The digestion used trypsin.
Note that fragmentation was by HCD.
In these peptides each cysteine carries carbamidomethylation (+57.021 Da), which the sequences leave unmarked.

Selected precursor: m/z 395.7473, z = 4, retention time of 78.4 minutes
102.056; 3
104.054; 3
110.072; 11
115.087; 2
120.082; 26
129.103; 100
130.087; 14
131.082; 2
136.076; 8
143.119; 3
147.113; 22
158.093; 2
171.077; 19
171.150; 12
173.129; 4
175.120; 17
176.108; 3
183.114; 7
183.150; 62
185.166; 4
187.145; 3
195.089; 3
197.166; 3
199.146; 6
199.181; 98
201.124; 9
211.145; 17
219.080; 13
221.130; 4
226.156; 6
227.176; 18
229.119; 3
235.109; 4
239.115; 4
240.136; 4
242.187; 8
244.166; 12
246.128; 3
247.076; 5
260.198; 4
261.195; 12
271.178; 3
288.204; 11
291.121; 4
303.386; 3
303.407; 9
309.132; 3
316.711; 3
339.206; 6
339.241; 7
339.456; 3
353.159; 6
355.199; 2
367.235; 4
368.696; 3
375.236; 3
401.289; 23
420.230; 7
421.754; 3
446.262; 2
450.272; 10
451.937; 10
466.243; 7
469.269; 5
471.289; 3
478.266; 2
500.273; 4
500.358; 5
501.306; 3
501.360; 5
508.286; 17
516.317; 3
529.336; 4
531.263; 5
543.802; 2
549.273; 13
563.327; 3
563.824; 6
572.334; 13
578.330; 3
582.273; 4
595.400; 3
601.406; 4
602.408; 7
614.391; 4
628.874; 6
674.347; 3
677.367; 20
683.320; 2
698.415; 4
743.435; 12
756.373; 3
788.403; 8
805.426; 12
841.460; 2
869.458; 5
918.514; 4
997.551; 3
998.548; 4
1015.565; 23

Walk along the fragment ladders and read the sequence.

A precursor at m/z 395.7473 with charge 4+ means a neutral mass of 1578.960 Da.

With water plus a proton (19.018) as the starting point, the y ladder from the C-terminus reads:
y1 147.113: +128.095 = K
y2 260.198: +113.085 = L/I
y3 420.230: +160.032 = C(+57.02)
y4 549.273: +129.043 = E
y5 677.367: +128.094 = K
y6 805.426: +128.059 = Q
y7 918.514: +113.088 = L/I
y8 1015.565: +97.051 = P
Remainder from the last y ion to MH+: 564.40 = an unresolved gap

Together the steps give [564.40 Da]PLQKECLK, with each open stretch written as its mass. Mass does not tell L from I, so L stands for either.

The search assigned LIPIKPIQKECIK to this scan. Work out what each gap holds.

LIPIK weighs 564.400, for the gap of 564.40.
Total: 1578.953 Da calculated, 1578.960 Da from the precursor.

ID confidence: 99%
What each peak is: y1 147.113; y2 260.198; y3 420.230; y4 549.273; y5 677.367; y6 805.426; y7 918.514; y8 1015.565; y8^2 508.286; y9^2 572.334; y10^2 628.874; y11^3 451.937; y11^4 339.206; b2 227.176; y1-H2O 129.103; y1-NH3 130.087; y2-H2O 242.187; y4-H2O 531.263; y6-NH3 788.403; y8-H2O 997.551; y9-H2O^2 563.327; y9-NH3^2 563.824; a2 199.181; int(PIK) 339.241; int(PIQKEC) 756.373; Imm-E 102.056; y11^4 M+1 339.456
Looks chimeric with: HTNIDTVIIR, charge 3, m/z 394.56; its peaks: y1 175.120; b2 239.115; y2 288.204; b3 353.159; y3 401.289; b4 466.243; y4 500.358; y5 601.406